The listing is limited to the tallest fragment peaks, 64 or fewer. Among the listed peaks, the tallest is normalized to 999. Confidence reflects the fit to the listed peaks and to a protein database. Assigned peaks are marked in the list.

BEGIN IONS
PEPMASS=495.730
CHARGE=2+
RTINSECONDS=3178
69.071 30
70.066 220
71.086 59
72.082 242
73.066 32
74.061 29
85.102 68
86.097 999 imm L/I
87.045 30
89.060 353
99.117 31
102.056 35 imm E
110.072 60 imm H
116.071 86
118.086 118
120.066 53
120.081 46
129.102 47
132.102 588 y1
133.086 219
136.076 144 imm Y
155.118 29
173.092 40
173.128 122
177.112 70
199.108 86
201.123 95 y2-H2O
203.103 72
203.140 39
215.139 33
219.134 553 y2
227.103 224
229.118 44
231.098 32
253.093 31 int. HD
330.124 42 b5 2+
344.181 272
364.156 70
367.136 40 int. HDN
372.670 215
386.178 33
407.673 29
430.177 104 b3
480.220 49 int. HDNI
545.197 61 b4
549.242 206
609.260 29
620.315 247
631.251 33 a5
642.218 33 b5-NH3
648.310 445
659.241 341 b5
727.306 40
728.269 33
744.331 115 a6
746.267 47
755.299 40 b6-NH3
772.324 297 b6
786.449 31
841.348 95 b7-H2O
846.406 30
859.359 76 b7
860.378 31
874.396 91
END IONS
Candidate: YEHDNISL
ID confidence: fairly confident, 95%
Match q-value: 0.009; Protein: U3 small nucleolar RNA-associated protein 4 homolog (UTP4, Q969X6); Taxon: Homo sapiens; Neutral mass: 989.445 Da; Stretches of unproven order: Y1-H3

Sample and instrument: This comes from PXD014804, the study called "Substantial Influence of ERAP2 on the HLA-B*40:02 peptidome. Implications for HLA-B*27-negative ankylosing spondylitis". This one is from Homo sapiens. Experimental condition: strain: HMy2.C1R transfected with HLA-B*40:02; material: B lymphoblastoid cells; extract: HLA class I-bound peptides (W6/32 immunoaffinity, acid elution). Enzyme field: none; sample not digested. Acquisition: HCD on Q Exactive.